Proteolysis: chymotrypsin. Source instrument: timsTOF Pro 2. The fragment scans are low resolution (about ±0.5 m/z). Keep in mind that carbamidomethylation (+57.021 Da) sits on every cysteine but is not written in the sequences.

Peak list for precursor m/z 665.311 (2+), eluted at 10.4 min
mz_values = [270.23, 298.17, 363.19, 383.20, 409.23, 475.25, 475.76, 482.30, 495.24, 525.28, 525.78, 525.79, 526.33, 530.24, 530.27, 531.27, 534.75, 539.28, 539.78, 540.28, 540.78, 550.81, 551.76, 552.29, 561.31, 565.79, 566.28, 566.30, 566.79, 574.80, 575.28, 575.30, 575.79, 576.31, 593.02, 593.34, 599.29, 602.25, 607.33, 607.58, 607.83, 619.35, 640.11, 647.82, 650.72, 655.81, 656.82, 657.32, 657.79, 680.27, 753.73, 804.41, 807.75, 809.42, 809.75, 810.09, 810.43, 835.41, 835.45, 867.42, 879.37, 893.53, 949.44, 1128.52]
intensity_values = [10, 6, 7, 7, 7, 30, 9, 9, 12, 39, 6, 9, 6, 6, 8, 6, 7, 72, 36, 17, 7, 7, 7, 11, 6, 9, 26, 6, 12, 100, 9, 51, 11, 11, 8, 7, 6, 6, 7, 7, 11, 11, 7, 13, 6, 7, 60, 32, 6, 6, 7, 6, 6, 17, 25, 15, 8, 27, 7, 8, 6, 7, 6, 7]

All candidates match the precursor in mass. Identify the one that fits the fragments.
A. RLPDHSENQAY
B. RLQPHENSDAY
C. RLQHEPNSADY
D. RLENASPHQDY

Option A.

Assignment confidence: almost certain, 99%
Peaks accounted for:
  495.24 y4+
  270.23 b2+ +RL
  482.30 b4+ +PD
  619.35 b5+ +H
  835.41 b7+ +SE
  949.44 b8+ +N
  475.25 b8++
  539.28 b9++ +Q
  574.80 b10++ +A
  363.19 y3-H2O+
  607.33 y5-NH3+
  602.25 b5-NH3+